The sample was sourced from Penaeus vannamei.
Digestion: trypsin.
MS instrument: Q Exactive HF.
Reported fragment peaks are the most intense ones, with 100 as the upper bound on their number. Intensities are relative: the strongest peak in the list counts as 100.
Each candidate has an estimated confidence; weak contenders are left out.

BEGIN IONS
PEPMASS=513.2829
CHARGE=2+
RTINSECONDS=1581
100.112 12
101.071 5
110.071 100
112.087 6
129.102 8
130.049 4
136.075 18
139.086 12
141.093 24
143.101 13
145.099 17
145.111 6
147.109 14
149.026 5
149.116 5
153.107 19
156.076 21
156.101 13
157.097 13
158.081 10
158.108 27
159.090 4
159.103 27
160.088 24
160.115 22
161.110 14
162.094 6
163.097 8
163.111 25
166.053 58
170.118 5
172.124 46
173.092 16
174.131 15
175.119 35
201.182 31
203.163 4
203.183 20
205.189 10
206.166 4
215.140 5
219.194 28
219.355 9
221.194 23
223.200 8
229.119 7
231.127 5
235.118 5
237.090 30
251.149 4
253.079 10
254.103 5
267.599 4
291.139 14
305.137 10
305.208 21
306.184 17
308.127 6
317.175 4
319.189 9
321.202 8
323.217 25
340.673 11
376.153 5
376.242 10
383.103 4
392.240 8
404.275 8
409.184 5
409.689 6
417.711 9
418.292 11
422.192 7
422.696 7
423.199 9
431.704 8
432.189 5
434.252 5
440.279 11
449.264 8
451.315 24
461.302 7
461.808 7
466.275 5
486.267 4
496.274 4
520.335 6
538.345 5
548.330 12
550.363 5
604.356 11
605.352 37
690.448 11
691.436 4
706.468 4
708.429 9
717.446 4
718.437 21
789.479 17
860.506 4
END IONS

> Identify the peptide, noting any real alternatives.
1. [iTRAQ8plex]-SGVGIAAM[Oxidation] | 0.99

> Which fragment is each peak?
166.05: y1; 237.09: y2; 308.13: y3; 392.24: b1; 449.26: b2; 548.33: b3; 605.35: b4; 718.44: b5; 789.48: b6; 860.51: b7; 173.09: y2-CH4SO; 520.34: a3

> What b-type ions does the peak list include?
b1, b2, b3, b4, b5, b6 and b7.

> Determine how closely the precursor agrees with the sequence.
That is an error of -1.7 ppm, since the calculated m/z is 513.2838.